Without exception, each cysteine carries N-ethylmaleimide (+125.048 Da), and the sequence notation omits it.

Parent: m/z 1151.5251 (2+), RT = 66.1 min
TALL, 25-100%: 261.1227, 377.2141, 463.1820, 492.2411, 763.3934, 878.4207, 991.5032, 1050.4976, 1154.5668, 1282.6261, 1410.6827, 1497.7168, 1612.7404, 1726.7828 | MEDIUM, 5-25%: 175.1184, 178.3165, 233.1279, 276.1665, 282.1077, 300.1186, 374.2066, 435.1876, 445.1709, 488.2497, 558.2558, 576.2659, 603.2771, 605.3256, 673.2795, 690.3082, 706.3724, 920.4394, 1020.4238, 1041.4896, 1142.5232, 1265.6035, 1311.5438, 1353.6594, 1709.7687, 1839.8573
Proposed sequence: DSPYLNDSGAQYLDGTIDTTR
Certainty: 0.99
PTMs: none
Calculated monoisotopic mass: 2301.0397 Da
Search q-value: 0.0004
Measured neutral mass: 2301.036 Da
Annotation: {"y1": 175.12, "internal PY-CO": 233.13, "internal PY": 261.12, "y2": 276.17, "b3-H2O": 282.11, "b3": 300.12, "internal PYL": 374.21, "y3": 377.21, "a4": 435.19, "b4-H2O": 445.17, "b4": 463.18, "internal PYLN": 488.25, "y4": 492.24, "b5-H2O": 558.26, "b5": 576.27, "internal PYLND": 603.28, "y5": 605.33, "b6-NH3": 673.28, "b6": 690.31, "y6": 706.37, "y7": 763.39, "y8": 878.42, "y17 2+": 920.44, "y9": 991.50, "b10": 1020.42, "y19-H2O 2+": 1041.49, "y19 2+": 1050.50, "p-H2O 2+": 1142.52, "y10": 1154.57, "y11-NH3": 1265.60, "y11": 1282.63, "b12": 1311.54, "y12": 1353.66, "y13": 1410.68, "y14": 1497.72, "y15": 1612.74, "y16-NH3": 1709.77, "y16": 1726.78, "y17": 1839.86}

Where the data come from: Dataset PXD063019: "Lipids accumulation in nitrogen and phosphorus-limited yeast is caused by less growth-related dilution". The study's record names Yarrowia lipolytica and Rhodotorula toruloides. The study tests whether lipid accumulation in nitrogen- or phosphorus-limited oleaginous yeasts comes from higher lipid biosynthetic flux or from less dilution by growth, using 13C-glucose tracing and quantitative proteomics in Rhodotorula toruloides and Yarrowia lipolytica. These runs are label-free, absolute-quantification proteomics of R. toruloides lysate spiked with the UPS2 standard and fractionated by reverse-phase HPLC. The sample: strain: IFO0880; material: cells; method: label-free data-dependent acquisition, Orbitrap Fusion Lumos. Cleaved with trypsin. These are HCD spectra.